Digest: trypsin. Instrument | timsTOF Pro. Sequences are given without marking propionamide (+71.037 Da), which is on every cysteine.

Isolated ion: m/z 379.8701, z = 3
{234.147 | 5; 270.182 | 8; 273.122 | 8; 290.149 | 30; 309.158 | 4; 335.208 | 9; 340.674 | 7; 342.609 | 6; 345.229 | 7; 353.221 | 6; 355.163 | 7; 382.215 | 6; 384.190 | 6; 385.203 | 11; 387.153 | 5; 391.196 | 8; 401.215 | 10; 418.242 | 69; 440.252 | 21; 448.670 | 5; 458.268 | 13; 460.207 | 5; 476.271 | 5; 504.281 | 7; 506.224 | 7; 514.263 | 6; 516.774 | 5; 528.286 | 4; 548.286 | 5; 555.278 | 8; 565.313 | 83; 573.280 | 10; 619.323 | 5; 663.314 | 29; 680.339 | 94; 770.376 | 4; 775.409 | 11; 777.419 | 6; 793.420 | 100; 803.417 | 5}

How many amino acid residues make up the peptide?
Residues: 9.

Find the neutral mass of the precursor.
A neutral mass of 1136.588 Da follows from (m/z − 1.00728) × 3.

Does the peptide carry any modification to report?
No, there is none to report.

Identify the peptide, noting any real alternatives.
SEKLDFKDR
Confidence: very high

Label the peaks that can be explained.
{"273.12": "y(2)-NH3", "290.15": "y(2)", "340.67": "y(5)²⁺", "391.20": "DFK internal", "401.22": "y(3)-NH3", "418.24": "y(3)", "440.25": "b(4)-H2O", "458.27": "b(4)", "504.28": "KLDF internal", "506.22": "DFKD internal", "516.77": "y(8)-H2O²⁺", "548.29": "y(4)-NH3", "555.28": "b(5)-H2O", "565.31": "y(4)", "573.28": "b(5)", "663.31": "y(5)-NH3", "680.34": "y(5)", "775.41": "y(6)-H2O", "793.42": "y(6)"}

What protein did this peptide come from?
Microtubule-associated protein tau (MAPT, P10636), residues 658 to 666.

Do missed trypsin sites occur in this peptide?
Cleavage was missed after K3 and K7, for a total of 2.

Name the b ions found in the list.
b4 and b5.